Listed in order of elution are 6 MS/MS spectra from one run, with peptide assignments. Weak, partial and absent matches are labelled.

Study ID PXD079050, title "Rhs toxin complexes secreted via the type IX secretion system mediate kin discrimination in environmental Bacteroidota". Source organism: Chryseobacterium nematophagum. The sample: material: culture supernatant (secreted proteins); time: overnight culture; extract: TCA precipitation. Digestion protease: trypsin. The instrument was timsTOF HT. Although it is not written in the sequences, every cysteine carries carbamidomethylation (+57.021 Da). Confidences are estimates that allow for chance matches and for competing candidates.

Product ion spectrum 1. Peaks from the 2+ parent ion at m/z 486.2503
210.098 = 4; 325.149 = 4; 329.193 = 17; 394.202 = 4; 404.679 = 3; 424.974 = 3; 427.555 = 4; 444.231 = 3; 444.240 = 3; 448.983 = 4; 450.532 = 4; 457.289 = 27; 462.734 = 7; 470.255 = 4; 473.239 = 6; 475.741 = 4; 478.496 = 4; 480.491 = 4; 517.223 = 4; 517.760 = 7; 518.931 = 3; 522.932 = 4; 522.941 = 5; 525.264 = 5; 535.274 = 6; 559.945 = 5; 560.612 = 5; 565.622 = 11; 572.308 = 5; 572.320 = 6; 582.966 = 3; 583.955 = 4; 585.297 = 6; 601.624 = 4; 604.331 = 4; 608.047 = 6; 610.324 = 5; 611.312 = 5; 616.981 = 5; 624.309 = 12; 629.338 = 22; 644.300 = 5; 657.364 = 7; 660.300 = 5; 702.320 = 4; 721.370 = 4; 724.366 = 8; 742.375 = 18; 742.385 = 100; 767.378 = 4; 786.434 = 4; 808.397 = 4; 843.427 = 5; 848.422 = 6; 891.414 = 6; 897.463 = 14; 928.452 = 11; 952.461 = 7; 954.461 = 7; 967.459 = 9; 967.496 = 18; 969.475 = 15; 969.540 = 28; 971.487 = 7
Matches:
* QTGVEQPGR: speculative
Peak annotations: 329.193 y3, 724.366 y7-H2O, 742.385 y7, 843.427 y8, 971.487 precursor

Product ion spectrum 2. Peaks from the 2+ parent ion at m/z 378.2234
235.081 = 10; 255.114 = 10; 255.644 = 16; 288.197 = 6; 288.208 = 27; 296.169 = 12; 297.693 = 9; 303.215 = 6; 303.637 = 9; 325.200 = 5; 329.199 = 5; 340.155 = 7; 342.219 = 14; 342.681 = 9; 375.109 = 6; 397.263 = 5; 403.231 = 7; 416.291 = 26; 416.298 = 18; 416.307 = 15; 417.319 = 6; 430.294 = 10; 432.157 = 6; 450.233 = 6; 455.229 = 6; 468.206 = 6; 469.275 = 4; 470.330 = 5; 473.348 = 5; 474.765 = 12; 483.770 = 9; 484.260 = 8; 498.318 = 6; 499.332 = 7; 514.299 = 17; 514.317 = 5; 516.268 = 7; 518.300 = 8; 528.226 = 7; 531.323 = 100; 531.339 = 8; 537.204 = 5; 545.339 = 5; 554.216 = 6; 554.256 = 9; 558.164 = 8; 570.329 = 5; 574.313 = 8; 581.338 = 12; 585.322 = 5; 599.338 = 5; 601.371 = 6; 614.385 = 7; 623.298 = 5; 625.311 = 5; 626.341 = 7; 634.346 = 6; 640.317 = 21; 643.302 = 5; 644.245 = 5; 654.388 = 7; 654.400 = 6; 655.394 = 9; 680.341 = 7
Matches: unidentified

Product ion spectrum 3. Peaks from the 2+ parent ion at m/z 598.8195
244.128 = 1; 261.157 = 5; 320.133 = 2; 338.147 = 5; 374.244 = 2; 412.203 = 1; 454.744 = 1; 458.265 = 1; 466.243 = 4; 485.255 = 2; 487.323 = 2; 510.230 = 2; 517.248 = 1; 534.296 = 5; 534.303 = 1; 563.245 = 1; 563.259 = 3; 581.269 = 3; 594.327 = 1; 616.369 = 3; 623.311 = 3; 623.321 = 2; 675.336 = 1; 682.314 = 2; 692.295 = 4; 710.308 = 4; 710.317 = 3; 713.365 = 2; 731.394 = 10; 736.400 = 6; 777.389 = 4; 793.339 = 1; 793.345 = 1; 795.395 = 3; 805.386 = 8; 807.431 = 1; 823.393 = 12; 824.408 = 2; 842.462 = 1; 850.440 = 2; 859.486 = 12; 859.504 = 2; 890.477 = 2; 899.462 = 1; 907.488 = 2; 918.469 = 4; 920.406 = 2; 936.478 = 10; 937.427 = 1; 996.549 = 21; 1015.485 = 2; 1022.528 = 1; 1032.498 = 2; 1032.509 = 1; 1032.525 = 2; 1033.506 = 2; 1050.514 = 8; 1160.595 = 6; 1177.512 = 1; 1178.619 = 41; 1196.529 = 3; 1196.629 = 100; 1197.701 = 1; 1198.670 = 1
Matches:
* M(ox)EAYKALLNK: speculative
Peak annotations: 244.128 y2-NH3, 261.157 y2, 320.133 a3, 374.244 y3, 412.203 b7^2, 487.323 y4, 517.248 b9-NH3^2, 692.295 b6-H2O, 710.317 b6, 805.386 b7-H2O, 823.393 b7, 918.469 b8-H2O, 936.478 b8, 1022.528 a9, 1032.525 b9-H2O, 1033.506 b9-NH3, 1050.514 b9, 1196.629 precursor

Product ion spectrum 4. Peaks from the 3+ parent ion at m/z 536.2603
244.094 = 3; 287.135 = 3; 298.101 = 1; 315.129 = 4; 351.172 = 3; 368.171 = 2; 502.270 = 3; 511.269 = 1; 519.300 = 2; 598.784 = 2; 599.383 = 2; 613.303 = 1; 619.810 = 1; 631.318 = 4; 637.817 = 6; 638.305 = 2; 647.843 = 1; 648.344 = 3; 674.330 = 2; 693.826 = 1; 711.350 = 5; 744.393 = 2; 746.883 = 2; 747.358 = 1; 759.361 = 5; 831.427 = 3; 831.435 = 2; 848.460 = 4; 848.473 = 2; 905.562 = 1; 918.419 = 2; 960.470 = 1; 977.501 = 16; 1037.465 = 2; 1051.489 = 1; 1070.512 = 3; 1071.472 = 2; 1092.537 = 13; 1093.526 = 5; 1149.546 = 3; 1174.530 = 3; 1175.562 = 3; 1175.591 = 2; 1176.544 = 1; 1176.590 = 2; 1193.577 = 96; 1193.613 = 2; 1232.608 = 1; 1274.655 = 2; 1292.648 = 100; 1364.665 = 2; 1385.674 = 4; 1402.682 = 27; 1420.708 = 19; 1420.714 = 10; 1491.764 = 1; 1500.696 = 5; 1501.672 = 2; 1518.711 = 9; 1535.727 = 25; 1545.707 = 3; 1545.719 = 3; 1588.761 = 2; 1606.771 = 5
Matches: no reliable match

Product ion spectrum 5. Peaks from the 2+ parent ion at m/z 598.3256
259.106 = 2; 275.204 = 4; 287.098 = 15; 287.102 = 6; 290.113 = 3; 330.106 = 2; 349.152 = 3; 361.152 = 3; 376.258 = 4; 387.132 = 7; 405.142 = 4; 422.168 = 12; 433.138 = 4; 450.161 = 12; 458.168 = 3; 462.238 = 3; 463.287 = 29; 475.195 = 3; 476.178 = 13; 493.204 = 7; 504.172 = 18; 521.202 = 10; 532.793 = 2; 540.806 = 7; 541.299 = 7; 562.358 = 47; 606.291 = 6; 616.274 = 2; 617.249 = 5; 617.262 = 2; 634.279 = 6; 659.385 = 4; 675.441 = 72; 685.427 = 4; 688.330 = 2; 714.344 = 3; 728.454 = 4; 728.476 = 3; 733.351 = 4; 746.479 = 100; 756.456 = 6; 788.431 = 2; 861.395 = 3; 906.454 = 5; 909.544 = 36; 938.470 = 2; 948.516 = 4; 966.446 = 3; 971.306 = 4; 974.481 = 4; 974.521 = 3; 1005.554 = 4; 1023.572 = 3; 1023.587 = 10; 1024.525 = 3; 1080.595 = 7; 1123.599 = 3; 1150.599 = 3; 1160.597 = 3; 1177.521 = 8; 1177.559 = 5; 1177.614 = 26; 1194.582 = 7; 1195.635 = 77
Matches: no peptide assigned

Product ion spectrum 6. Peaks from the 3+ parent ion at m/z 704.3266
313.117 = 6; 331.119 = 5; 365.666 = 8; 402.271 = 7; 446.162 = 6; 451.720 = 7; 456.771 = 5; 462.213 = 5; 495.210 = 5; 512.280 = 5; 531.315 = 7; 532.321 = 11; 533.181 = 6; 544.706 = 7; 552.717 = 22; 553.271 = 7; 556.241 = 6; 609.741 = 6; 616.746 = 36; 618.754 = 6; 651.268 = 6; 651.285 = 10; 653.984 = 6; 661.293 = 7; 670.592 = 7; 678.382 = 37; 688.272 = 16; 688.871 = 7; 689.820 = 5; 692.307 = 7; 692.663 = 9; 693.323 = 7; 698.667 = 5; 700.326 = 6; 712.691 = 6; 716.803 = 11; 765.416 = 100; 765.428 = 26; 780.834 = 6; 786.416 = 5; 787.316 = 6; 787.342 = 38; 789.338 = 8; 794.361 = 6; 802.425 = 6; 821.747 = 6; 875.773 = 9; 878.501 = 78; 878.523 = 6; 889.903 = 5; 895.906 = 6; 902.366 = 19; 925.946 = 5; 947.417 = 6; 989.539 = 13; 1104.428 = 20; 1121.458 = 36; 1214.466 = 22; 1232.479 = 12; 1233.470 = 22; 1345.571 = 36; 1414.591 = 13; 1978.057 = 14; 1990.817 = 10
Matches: no peptide assigned
Seems to contain ions of: DGSYHQVDSDQLSFELAAK [z=3] - 402.271 y4, 531.315 y5, 678.382 y6, 688.272 b6, 765.416 y7, 787.342 b7, 878.501 y8, 902.366 b8, 1104.428 b10, 1232.479 b11, 1345.571 b12